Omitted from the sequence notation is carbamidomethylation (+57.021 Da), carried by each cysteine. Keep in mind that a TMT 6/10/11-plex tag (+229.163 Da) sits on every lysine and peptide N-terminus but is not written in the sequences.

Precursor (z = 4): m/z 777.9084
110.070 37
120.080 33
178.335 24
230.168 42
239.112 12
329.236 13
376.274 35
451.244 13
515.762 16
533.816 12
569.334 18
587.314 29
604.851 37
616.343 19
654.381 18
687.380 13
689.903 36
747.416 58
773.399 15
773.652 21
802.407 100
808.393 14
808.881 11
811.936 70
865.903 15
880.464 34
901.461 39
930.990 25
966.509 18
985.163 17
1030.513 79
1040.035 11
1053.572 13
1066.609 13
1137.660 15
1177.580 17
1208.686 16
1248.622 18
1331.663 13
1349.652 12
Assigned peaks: 376.27 y_1, 1066.61 y_5, 533.82 y_5^2, 1137.66 y_6, 569.33 y_6^2, 1208.69 y_7, 604.85 y_7^2, 654.38 y_8^2, 689.90 y_9^2, 747.42 y_10^2, 811.94 y_11^2, 880.46 y_12^2, 587.31 y_12^3, 930.99 y_13^2, 966.51 y_14^2, 1040.04 y_15^2, 329.24 b_1, 616.34 b_4, 687.38 b_5, 802.41 b_6, 1030.51 b_8, 1177.58 b_9, 1248.62 b_10, 1349.65 b_11, 808.39 b_13^2, 865.90 b_14^2, 1331.66 b_11-H2O, 773.40 prec-H2O^4, 773.65 prec-NH3^4, 239.11 internal TH, 110.07 immonium H, 120.08 immonium F, 230.17 tag ion
Proposed sequence: VTGEADVEFATHEDAVAAMSKDK - 95%; alternatively VTGEADVEFATHEDAVAAM[+15.9949]AKDK - 5%
The fragments do not clearly separate these candidates.
Modifications: only the fixed ones | Molecular formula: C126[13C]12H221N30[15N]3O45S | Calculated monoisotopic mass: 3107.6054 Da | Precursor mass error: -0.3 ppm | Intensity explained: 87% | Source protein: Heterogeneous nuclear ribonucleoprotein H (HNRNPH1, P31943) | Position in protein: 327-349 | Protein's organism: Homo sapiens | Observed mass: 3107.604 Da

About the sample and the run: The sample derives from Homo sapiens. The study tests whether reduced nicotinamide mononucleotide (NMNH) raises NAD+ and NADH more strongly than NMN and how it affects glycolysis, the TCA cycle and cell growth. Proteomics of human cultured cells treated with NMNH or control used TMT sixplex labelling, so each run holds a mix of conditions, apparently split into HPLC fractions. The sample: material: cultured cells. For digestion, trypsin was used. Instrument: Orbitrap Fusion Lumos; fragmentation: HCD.